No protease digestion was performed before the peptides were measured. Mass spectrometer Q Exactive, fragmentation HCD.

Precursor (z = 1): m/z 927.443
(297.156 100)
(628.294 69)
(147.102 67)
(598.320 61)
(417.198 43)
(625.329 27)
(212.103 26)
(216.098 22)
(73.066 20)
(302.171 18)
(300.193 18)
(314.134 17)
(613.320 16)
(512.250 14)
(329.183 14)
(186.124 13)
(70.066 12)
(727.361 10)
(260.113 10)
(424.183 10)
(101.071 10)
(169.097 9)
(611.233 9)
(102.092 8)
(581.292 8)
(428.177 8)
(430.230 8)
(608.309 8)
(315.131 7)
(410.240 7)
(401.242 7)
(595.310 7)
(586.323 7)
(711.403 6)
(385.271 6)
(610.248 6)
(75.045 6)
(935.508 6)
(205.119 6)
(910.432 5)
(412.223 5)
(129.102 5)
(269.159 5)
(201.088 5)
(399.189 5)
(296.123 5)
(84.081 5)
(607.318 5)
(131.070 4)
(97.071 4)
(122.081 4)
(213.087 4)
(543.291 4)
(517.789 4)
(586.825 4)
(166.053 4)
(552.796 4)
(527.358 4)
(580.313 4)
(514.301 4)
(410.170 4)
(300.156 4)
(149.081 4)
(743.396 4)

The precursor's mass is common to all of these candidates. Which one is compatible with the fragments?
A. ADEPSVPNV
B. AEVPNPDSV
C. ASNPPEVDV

B.

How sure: 95%
Peak labels: immonium P (70.07); b2 (201.09); y2 (205.12); b3 (300.16); y4-H2O (399.19); y4 (417.20); a6 (580.31); b6 (608.31); y6 (628.29); y7 (727.36); p-NH3 (910.43)
Looks chimeric with: AENPDTPAL (1+, m/z 927.44): y3 (300.19); b3 (315.13); y4 (401.24); y6 (613.32)